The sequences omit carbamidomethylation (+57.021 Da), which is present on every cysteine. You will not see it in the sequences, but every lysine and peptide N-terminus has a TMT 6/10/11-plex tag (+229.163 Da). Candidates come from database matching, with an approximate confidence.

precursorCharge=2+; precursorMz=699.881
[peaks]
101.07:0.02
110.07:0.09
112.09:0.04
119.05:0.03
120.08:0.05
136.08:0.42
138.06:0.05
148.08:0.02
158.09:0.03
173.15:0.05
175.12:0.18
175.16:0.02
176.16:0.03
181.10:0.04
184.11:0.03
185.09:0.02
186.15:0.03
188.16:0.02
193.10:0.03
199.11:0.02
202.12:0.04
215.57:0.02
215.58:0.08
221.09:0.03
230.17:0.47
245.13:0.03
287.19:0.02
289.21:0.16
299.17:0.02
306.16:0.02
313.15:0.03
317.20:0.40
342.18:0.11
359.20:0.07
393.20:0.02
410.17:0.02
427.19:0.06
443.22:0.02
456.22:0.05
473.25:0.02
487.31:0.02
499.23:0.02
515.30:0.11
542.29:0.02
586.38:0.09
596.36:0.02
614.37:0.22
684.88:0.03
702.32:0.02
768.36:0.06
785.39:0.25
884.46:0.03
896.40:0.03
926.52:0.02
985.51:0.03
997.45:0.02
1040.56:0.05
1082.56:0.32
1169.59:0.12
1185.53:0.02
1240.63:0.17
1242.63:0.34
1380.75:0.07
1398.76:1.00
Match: SPTVPSQNPSR
Conf.: 0.99
Modified residues: only the fixed ones
Molecular formula: C56[13C]4H100N17[15N]O20
Monoisotopic mass: 1397.7466 Da
Intensity explained: 65%
Backbone bonds with an ion: 7 of 10
Protein match: Histone-lysine N-methyltransferase 2A (KMT2A, Q03164)
Location: 2938-2948
Species: Homo sapiens
Matched peaks: imm(Q) 101.07, imm(R-NH3) 112.09, y1-NH3+ 158.09, y1+ 175.12, intact tag 230.17, y2-NH3+ 245.13, a1+ 289.21, internal PSQ 313.15, b1+ 317.20, y3-NH3+ 342.18, y3+ 359.20, y7++ 393.20, internal PSQN 427.19, y4-NH3+ 456.22, y4+ 473.25, a3+ 487.31, b3+ 515.30, a4+ 586.38, b4-H2O+ 596.36, b4+ 614.37, y7-NH3+ 768.36, y7+ 785.39, y8+ 884.46, b7+ 926.52, y9+ 985.51, b8+ 1040.56, y10+ 1082.56, p+ 1398.76

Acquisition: The specimen is from Homo sapiens. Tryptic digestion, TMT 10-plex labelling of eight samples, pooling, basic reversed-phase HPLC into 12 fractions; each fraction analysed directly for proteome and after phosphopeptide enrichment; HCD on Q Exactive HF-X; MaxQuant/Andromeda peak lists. Recorded for this sample: strain: iPSC line with NKX2-1 GFP and SFTPC tdTomato reporters; material: iPSC-derived alveolar epithelial type 2 cells; genotype: doxycycline-inducible KRAS G12D in AAVS1; extract: whole proteome; tmt mix: doxycycline vs vehicle. The protein sample was treated with trypsin for digestion. Acquisition instrument: Q Exactive HF-X. The peak lists were processed by MaxQuant, which moves fragments of known charge to their 1+ m/z.